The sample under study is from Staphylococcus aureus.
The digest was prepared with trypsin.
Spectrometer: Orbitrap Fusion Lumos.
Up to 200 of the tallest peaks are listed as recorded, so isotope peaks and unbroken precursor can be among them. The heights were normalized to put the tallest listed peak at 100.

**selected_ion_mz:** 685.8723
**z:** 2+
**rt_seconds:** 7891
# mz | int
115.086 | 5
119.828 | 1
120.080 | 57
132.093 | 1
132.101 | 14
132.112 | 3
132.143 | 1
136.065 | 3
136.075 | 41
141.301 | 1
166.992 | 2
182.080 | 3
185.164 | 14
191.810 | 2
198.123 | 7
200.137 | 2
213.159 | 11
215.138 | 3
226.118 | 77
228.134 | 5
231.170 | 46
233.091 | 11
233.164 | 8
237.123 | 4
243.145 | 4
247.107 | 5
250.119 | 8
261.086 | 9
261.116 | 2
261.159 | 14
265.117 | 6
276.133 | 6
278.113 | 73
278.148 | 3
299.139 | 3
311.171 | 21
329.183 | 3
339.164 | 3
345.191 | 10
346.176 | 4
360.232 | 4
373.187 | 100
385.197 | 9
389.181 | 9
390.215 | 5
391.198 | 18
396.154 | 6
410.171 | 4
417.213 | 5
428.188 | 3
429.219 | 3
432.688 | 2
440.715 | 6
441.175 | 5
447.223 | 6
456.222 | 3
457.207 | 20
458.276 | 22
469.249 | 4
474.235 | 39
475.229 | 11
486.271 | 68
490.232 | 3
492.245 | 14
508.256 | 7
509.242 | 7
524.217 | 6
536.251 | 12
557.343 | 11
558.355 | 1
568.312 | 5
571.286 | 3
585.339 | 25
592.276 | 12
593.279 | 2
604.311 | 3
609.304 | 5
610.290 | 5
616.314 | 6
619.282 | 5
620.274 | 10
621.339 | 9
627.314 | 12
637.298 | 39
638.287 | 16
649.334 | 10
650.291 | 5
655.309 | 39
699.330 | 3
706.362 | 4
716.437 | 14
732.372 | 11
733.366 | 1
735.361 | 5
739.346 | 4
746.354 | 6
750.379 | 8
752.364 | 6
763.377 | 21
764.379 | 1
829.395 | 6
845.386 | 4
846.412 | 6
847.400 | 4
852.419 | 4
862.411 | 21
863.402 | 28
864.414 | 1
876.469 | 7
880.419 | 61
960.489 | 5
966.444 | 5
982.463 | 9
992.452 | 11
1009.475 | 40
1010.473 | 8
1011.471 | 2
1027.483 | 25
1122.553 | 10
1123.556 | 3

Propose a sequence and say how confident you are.
YNLTYPQFLVL
Probability: 99%

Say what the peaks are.
120.080 imm(F) | 132.101 y1 | 136.075 imm(Y) | 198.123 int(PQ-28) | 213.159 y2-18 | 215.138 int(LT) | 226.118 int(PQ) | 228.134 int(NL) | 231.170 y2 | 233.164 int(FL-28) | 237.123 int(TY-28) | 247.107 int(TY-18) | 250.119 a2 | 261.086 b2-17 | 261.159 int(FL) | 265.117 int(TY) | 276.133 int(QF) | 278.113 b2 | 311.171 int(NLT-18) | 329.183 int(NLT) | 373.187 b3-18 | 389.181 int(YPQ) | 391.198 b3 | 474.235 b4-18 | 486.271 int(PQFL) | 490.232 int(TYPQ) | 492.245 b4 | 536.251 int(YPQF) | 585.339 int(PQFLV) | 627.314 a5 | 637.298 b5-18 | 638.287 b5-17 | 655.309 b5 | 716.437 y6 | 752.364 b6 | 852.419 a7 | 862.411 b7-18 | 863.402 b7-17 | 880.419 b7 | 1009.475 b8-18 | 1010.473 b8-18 13C | 1011.471 b8-18 13C2 | 1027.483 b8 | 1122.553 b9-18 | 1123.556 b9-18 13C

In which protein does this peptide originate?
HTH-type transcriptional regulator MgrA (mgrA, P0C1S0), residues 34 to 44.